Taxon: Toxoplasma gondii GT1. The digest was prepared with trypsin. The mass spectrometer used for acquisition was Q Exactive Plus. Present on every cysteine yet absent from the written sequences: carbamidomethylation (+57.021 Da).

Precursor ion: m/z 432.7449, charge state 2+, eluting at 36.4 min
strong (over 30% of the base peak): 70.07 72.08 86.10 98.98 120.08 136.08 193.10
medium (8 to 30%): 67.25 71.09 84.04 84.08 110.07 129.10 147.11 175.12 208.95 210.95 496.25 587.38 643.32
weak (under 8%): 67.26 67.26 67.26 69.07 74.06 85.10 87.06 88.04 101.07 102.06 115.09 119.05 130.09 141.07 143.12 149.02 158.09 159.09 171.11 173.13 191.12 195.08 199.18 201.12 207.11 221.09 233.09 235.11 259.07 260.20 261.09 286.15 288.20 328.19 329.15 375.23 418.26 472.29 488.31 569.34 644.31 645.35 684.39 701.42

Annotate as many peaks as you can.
{"147.11": "y1", "260.20": "y2", "488.31": "y4", "587.38": "y5", "701.42": "y6", "129.10": "y1-H2O", "130.09": "y1-NH3", "684.39": "y6-NH3", "261.09": "b2-NH3", "328.19": "internal VDL", "329.15": "internal NVD", "72.08": "imm V", "84.08": "imm K-NH3", "86.10": "imm L/I", "87.06": "imm N", "88.04": "imm D", "136.08": "imm Y"}

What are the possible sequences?
YNVDLLK - confident

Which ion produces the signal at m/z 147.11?
m/z 147.11 is y1: the last residue (K), charge 1+.